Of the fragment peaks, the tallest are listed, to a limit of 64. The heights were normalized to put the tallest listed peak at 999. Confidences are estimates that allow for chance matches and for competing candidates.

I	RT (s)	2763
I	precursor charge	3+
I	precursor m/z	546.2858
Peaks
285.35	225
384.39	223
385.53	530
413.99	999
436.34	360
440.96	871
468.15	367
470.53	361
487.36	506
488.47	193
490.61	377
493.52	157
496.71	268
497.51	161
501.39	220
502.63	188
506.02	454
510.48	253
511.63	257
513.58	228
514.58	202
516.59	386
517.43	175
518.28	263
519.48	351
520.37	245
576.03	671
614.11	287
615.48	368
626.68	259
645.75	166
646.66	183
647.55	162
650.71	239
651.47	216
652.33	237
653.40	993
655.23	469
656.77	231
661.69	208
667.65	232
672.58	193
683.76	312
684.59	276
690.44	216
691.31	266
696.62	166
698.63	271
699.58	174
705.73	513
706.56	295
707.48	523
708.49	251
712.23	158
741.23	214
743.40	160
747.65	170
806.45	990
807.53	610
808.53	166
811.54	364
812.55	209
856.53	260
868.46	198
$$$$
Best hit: AGVTGPSGAIGPQGPSGAR (99%)
Molecular formula: C68H113N23O24
Explained intensity: 31%
Backbone bonds with an ion: 9 of 18
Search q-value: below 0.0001
Protein: Conglutinin (CGN1, P23805)
Protein positions: 174-192
Organism: Bos taurus
Observed mass: 1635.836 Da
Order not shown by the fragments: A1-V3, P6-G8, Q13-G14, P15-R19
Interpreted peaks: 413.99 [y9²⁺] | 576.03 [b14²⁺] | 385.53 [y8²⁺] | 705.73 [y16²⁺] | 487.36 [y5] | 655.23 [y15²⁺] | 506.02 [y11²⁺] | 615.48 [b15-H2O²⁺] | 811.54 [b10] | 470.53 [y10²⁺] | 626.68 [y14²⁺] | 812.55 [b10 13C] | 868.46 [b11] | 488.47 [y5 13C] | 672.58 [y7] | 696.62 [b17²⁺ or y16-H2O²⁺]

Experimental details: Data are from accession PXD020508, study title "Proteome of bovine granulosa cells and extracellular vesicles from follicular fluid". Sampled organism(s): Bos taurus. Experimental condition: material: follicular fluid extracellular vesicles; setting: small antral follicles 3-6 mm; extract: SDS-PAGE 10 bands, in-gel trypsin digest. The proteins had been digested by trypsin. Acquisition was done on LTQ Orbitrap Velos. Fragment tolerance: 0.5 m/z.